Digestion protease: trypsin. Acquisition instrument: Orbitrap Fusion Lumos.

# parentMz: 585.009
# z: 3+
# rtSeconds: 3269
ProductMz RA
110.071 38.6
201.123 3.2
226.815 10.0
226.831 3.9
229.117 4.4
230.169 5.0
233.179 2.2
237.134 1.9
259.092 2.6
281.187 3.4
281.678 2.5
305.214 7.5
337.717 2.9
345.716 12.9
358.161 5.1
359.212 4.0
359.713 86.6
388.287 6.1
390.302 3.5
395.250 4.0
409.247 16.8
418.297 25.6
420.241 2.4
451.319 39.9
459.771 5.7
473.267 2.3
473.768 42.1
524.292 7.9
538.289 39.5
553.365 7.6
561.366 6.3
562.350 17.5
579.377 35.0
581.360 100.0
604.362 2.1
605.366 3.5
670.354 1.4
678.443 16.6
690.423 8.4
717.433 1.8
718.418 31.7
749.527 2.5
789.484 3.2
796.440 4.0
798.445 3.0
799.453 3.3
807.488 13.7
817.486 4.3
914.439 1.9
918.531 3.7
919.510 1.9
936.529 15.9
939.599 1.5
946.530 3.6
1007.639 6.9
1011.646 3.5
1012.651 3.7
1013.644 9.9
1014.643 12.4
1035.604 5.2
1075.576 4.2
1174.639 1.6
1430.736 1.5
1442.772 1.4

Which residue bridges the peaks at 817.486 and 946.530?
Gap 129.044: glutamate (E), residue mass 129.043.

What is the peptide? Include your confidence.
* [TMTpro]-LYHVEEVQK[TMTpro] - 99%

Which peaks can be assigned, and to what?
581.360 -> b2; 359.713 -> b3++; 473.768 -> b5++; 451.319 -> y1; 538.289 -> b6++; 110.071 -> imm(H); 579.377 -> y2; 718.418 -> b3; 418.297 -> b1; 562.350 -> y2-NH3; 409.247 -> b4++; 678.443 -> y3; 936.529 -> y5; 807.488 -> y4; 690.423 -> a3; 553.365 -> a2; 305.214 -> intact tag; 561.366 -> y2-H2O; 1035.604 -> y6; 358.161 -> VEE internal; 229.117 -> VE internal; 817.486 -> b4; 1075.576 -> b6; 918.531 -> a5; 946.530 -> b5; 390.302 -> a1; 201.123 -> VE-CO internal; 789.484 -> y4-H2O; 259.092 -> EE internal; 281.678 -> y2-NH3++; 237.134 -> HV internal; 919.510 -> y5-NH3; 1174.639 -> b7

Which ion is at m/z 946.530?
The annotation at m/z 946.530 is b5, which stands for the first 5 residues (LYHVE), charge 1+.

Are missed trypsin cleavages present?
It has none.

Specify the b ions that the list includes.
b1, b2, b3, b4, b5, b6 and b7.